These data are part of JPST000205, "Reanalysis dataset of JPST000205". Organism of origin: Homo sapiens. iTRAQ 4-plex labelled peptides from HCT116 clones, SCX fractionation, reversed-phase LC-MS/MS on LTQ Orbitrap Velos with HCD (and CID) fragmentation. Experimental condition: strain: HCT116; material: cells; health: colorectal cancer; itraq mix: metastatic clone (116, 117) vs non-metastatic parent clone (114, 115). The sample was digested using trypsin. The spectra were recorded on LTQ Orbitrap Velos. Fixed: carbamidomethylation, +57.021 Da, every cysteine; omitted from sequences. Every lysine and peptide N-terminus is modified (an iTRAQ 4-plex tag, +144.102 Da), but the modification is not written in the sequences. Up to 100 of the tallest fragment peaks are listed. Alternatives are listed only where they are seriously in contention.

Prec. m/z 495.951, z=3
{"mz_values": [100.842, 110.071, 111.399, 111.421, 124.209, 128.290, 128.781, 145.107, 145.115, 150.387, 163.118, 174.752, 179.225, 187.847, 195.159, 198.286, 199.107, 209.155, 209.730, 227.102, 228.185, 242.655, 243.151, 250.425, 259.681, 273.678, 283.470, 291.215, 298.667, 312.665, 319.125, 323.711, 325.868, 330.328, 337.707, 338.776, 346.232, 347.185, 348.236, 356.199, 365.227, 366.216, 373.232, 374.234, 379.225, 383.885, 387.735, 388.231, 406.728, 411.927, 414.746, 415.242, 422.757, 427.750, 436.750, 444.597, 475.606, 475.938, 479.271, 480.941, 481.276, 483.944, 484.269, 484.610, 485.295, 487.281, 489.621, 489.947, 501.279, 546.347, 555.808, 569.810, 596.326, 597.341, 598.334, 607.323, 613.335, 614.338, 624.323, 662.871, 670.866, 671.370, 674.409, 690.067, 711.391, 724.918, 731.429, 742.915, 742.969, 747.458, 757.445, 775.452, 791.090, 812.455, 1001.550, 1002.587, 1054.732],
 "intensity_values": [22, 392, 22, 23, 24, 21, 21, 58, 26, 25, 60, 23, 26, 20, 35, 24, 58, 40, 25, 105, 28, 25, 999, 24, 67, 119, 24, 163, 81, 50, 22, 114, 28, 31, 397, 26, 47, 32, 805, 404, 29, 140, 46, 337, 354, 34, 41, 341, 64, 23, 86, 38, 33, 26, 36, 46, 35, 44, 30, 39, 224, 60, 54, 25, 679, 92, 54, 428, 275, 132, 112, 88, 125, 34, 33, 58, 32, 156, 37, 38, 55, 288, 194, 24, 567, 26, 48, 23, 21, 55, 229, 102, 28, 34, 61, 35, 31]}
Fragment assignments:
y3^2+ 243.151
y2 348.236
y3 485.295
y5 711.391
prec-H2O^3+ 489.947
y5^2+ 356.199
b3^2+ 337.707
imm. H 110.071
b4-H2O^2+ 379.225
b4^2+ 388.231
b6^2+ 501.279
b4-H2O 757.445
b3 674.409
y1 291.215
y4 614.338
b2 546.347
y4-H2O 596.326
b2^2+ 273.678
int. PE 227.102
b4 775.452
b7^2+ 569.810
y4-H2O^2+ 298.667
b6 1001.550
tag ion 145.107
int. TP 199.107
a4 747.458
b1^2+ 209.155
b5-H2O^2+ 427.750
Candidates:
* KEQTPEHGK (firm, 99%)
Intensity explained: 68%; Source protein: Ribosomal L1 domain-containing protein 1 (RSL1D1, O76021); Protein positions: 337-345; Protein's organism: Homo sapiens; Order taken from the database: none